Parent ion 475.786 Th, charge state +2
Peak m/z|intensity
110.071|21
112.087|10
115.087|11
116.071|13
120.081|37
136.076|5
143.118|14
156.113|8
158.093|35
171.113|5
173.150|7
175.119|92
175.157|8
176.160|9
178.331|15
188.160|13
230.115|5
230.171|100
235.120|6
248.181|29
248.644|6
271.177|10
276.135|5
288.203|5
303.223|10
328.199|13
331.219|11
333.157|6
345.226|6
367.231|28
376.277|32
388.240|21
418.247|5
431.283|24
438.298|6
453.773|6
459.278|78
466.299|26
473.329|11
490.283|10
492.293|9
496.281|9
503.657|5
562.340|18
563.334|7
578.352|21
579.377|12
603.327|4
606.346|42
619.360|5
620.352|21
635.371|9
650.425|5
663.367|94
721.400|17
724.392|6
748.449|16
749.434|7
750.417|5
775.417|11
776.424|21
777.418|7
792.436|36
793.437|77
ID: [TMT6plex]-TGAFGLR, almost certain, 99%
Elemental formula: C40[13C]4H72N11[15N]O11
Explained intensity: 56%
From protein: Laminin subunit beta-2 (LAMB2, P55268)
Position in protein: 854-860
Measured neutral mass: 949.557 Da
Peaks accounted for: R-NH3 immonium (112.087), F immonium (120.081), GL-CO internal (143.118), y1-NH3 (158.093), GL internal (171.113), y1 (175.119), cleaved tag (230.171), y2-NH3 (271.177), GAF internal (276.135), y2 (288.203), a1 (303.223), y3-NH3 (328.199), b1 (331.219), GAFG internal (333.157), y3 (345.226), b2 (388.240), a3 (431.283), b3 (459.278), y4 (492.293), y5 (563.334), a4 (578.352), y6-NH3 (603.327), b4 (606.346), y6 (620.352), a5 (635.371), b5 (663.367)

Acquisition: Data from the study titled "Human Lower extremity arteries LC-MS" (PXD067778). The sample analysed here came from Homo sapiens. Experimental condition: material: lower extremity artery. Protease: trypsin. Which instrument and fragmentation? TripleTOF 5600 and HCD.